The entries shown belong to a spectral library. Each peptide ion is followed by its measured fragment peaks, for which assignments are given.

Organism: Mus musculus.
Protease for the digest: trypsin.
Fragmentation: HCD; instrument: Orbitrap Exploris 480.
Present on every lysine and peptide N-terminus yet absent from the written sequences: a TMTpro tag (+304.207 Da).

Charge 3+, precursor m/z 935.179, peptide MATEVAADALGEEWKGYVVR
102.056   856 imm(E)
110.072   1329
175.120   4358 y(1)
230.171   3259
231.098   629 internal-TE
232.178   587
233.181   1012
258.110   1288 internal-AAD
274.188   843 y(2)
302.136   527 internal-ATE
305.215   2896 intact tag
357.178   599 internal-VAAD
360.191   1023
373.257   996 y(3)
388.289   969
401.204   654 internal-ATEV
408.261   1865 a(1)
418.731   2595
436.256   5190 b(1)
451.322   1250
454.250   2040
489.768   566
507.295   3235 b(2)
508.344   678
536.322   526 y(4)
590.333   656 b(3)-H2O
593.343   2889 y(5)
606.368   1193 y(7) 2+
608.343   2412 b(3)
647.444   805
670.890   866 y(8) 2+
675.404   681
709.391   934 a(4)
719.377   624 b(4)-H2O
737.387   10000 b(4)
763.922   808 y(10) 2+
808.460   639 a(5)
836.456   4974 b(5)
855.983   3332 y(12) 2+
907.492   3040 b(6)
978.531   1338 b(7)
984.534   548 y(15) 2+
1025.649   1333 y(6)
1093.558   3445 b(8)
1164.594   1525 b(9)
1184.636   663 y(19) 2+
1211.728   1754 y(7)
1277.680   633 b(10)
1313.688   661
1321.691   1480
1322.190   2943
1340.772   1412 y(8)
1469.815   722 y(9)
1526.836   3633 y(10)
1549.824   737
1550.820   986
1553.833   600
1554.833   758
1555.839   997
1639.920   1387 y(11)
1710.958   1849 y(12)
1825.986   1151 y(13)
1897.022   1346 y(14)
1968.059   1620 y(15)
Confidence: confident

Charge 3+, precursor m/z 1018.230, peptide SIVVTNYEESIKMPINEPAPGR
110.072   1195
136.076   1242 imm(Y)
172.109   477
175.120   1674 y(1)
216.099   548 internal-TN
230.171   3124
232.178   437
233.181   813
269.162   554
305.215   2411 intact tag
312.168   1953 y(3)-NH3
329.194   2538 y(3)
364.253   590 a(1)
388.289   1276
392.248   3749 b(1)
393.758   408
400.232   447 y(4)
404.285   539
451.322   1402
477.338   1063 a(2)
480.258   738 y(5)-NH3
487.322   709 b(2)-H2O
497.285   10000 y(5)
505.333   3927 b(2)
576.406   690 a(3)
577.301   514
591.300   481
591.802   619
604.402   6350 b(3)
626.329   1005 y(6)
703.471   4843 b(4)
740.373   1804 y(7)
757.432   757 y(11) 2+
786.508   509 b(5)-H2O
804.520   1462 b(5)
813.974   534 y(12) 2+
853.457   445 y(8)
857.490   812 y(13) 2+
918.563   1779 b(6)
922.012   495 y(14) 2+
933.478   410 y(9)-NH3
950.510   8846 y(9)
986.574   2017 b(12) 2+
1012.224   451 parent-H2O 3+
1052.091   925 b(13) 2+
1081.550   3909 y(10)
1081.625   878 b(7)
1175.611   722 y(18) 2+
1210.670   901 b(8)
1225.145   589 y(19) 2+
1274.681   415 y(20) 2+
1339.711   847 b(9)
1426.745   603 b(10)
1439.768   468
1446.775   753
1448.278   994
1513.855   1639 y(11)
1521.818   514 b(11)-H2O
1556.851   432
1626.940   466 y(12)
1713.975   966 y(13)
1843.019   637 y(14)
1857.960   429
1972.046   451 y(15)
Confidence: confident

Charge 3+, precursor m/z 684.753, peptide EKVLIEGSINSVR
101.072   1431
110.072   4584
112.088   836 imm(R-NH3)
116.071   1103
136.076   1606
158.093   1872 y(1)-NH3
159.114   828
175.120   10000 y(1)
230.171   4726
232.178   913
233.181   2051
257.162   934 y(2)-NH3
305.215   3969 intact tag
361.221   1188 y(3)
388.289   1993
406.263   960 a(1)
418.300   1765
430.716   1333
433.785   1951 b(2) 2+
434.259   2857 b(1)
451.322   2421
458.238   1171 y(4)-NH3
469.323   1169
475.264   1204 y(4)
475.322   2808
483.319   3113 b(3) 2+
488.231   906
489.835   1117
539.372   1028
539.862   3877 b(4) 2+
548.376   1029
560.412   1143
584.350   1442
588.407   4587
596.404   2556 b(5) 2+
660.926   1308 b(6) 2+
675.384   876 y(6)
689.440   1356 b(7) 2+
701.492   1298
723.948   1554 b(8)-H2O 2+
732.408   7161 y(7)
732.953   2027 b(8) 2+
810.000   1198 y(12) 2+
861.447   4429 y(8)
874.520   825
917.586   830
937.548   987
945.561   1278
946.058   5000
948.061   4308
974.531   4739 y(9)
1005.479   940
1006.482   1115
1087.616   5022 y(10)
1186.683   2857 y(11)
1712.944   1046
1720.966   942
1724.978   900
1727.974   1145
1729.967   4708
1731.967   3904
1735.984   1224
1737.989   3868
1742.005   3264
Confidence: confident

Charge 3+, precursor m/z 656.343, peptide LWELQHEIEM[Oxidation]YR
101.072   877 imm(Q)
102.056   1234 imm(E)
110.072   7402 imm(H)
119.050   584
120.081   787
136.076   10000 imm(Y)
156.077   933
159.092   1010 imm(W)
175.120   2329 y(1)
192.103   680
207.114   1111
221.104   594
230.171   597
235.109   744
235.120   1016
247.109   578
249.099   811 internal-HE-H2O
251.151   640
253.130   1484
265.119   1514
267.110   867 internal-HE
293.114   1342
299.680   620
305.215   1345 intact tag
316.130   636 internal-WE
316.707   898
321.156   541 y(2)-NH3
328.166   745
338.183   511 y(2)
390.305   603 a(1)
418.300   2996 b(1)
421.221   1000 y(3)-CH4SO
433.274   4204
465.229   560
519.325   1053
525.320   533
547.318   9204
550.264   745 y(4)-CH4SO
590.349   614
593.850   2686
604.383   1482 b(2)
620.833   535 b(7) 2+
628.361   957
632.408   1038
660.403   2404
663.349   2622 y(5)-CH4SO
705.429   696 a(3)
727.348   732 y(5)
731.440   3215
733.424   4705 b(3)
792.392   2756 y(6)-CH4SO
846.508   1481 b(4)
856.390   534 y(6)
894.507   580
929.451   2852 y(7)-CH4SO
974.568   1063 b(5)
1023.547   632
1026.556   616
1029.565   620
1030.568   709
1031.571   873
1040.486   591
1057.509   746 y(8)-CH4SO
1255.713   593
Confidence: confident